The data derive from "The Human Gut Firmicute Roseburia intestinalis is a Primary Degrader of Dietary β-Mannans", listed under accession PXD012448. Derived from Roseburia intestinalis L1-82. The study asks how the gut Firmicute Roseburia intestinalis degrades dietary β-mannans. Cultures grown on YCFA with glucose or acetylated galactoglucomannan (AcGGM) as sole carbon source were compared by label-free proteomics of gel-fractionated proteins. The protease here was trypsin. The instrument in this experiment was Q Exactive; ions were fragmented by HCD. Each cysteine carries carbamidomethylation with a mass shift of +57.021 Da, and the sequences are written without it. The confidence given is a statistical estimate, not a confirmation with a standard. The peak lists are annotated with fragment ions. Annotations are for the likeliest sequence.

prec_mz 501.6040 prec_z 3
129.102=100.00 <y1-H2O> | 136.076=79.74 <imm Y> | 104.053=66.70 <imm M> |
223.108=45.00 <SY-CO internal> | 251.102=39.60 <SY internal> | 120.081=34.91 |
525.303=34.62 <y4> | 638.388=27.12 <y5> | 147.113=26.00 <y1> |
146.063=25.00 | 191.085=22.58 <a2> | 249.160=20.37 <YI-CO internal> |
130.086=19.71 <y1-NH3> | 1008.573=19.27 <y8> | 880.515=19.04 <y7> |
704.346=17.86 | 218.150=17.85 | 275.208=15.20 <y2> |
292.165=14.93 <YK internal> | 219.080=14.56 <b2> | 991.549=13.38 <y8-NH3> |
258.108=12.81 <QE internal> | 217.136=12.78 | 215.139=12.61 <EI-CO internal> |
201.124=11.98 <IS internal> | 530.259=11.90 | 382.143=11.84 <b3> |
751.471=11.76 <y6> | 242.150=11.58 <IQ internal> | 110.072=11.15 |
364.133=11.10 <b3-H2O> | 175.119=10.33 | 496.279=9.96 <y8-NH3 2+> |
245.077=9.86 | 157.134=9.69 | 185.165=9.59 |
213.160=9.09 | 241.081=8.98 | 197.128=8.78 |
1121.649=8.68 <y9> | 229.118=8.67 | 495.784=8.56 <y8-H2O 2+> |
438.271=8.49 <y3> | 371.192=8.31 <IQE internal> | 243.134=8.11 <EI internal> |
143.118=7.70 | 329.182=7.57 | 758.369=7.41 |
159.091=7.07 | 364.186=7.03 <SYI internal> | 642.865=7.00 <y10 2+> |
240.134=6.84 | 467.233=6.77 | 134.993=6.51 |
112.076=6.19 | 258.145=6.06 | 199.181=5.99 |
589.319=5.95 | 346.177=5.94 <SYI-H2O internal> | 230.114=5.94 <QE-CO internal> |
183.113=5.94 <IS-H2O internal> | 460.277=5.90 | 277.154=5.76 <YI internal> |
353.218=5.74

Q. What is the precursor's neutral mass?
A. Using (m/z − 1.00728) × 3, the mass is 1501.790 Da.

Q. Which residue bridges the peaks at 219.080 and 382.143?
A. That is a gap of 163.063, so it matches tyrosine (Y) (residue mass 163.063).

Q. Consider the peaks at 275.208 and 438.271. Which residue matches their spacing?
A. A residue mass of 163.063, that of tyrosine (Y), matches the observed gap of 163.063.

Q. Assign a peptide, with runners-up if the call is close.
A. MSYIQEIISYKK - 0.99

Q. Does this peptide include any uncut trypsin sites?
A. 1 altogether: after K11.

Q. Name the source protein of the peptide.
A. Shikimate kinase (aroK, C7GF23), residues 26 to 37.

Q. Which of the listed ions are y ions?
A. y1, y2, y3, y4, y5, y6, y7, y8, y9 and y10.

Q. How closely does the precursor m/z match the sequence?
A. The calculated m/z comes out at 501.6023, for an error of +3.4 ppm.